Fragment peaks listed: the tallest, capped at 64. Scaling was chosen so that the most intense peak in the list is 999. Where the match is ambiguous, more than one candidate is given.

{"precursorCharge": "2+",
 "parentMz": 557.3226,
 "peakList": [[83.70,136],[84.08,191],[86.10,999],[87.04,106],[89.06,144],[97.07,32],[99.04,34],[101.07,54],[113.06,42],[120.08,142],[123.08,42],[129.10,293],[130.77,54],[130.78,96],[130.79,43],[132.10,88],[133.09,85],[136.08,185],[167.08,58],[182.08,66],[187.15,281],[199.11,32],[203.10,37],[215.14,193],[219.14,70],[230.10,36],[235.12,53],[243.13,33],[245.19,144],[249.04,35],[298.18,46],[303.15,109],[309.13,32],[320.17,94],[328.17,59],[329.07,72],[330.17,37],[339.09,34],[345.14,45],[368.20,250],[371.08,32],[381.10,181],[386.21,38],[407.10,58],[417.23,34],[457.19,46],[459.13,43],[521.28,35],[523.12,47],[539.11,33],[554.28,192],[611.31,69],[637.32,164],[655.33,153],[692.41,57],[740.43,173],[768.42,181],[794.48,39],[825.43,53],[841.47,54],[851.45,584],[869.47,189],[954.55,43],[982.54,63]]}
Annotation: {"132.10": "y1 +L", "245.19": "y2 +L", "794.48": "y7", "320.17": "b2 +YR", "417.23": "b3 +P", "554.28": "b4 +H", "655.33": "b5 +T", "328.17": "b5++", "768.42": "b6 +I", "869.47": "b7 +T", "982.54": "b8 +L", "303.15": "b2-NH3", "637.32": "b5-H2O", "851.45": "b7-H2O", "740.43": "a6", "841.47": "a7", "954.55": "a8", "187.15": "int. TI-CO", "215.14": "int. TI", "235.12": "int. PH", "86.10": "imm. L/I", "136.08": "imm. Y"}
Rank 1: YRPHTITLL (99%)
Modifications: none
Molecular formula: C52H84N14O13
Monoisotopic mass: 1112.6342 Da
Share of listed intensity explained: 57%
Cleavages seen: 7 of 8
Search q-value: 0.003
From protein: Phosphatidylserine synthase 1 (PTDSS1, P48651)
Neutral mass: 1112.631 Da
Order taken from the database: Y1-R2

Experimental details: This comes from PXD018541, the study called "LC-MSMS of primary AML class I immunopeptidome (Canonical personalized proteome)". Sample from Homo sapiens. Sample details: material: leukemic blasts; clinical group: acute myeloid leukemia; extract: MHC class I peptides. No digest: the peptides were measured without adding a protease. Data were collected on Q Exactive HF.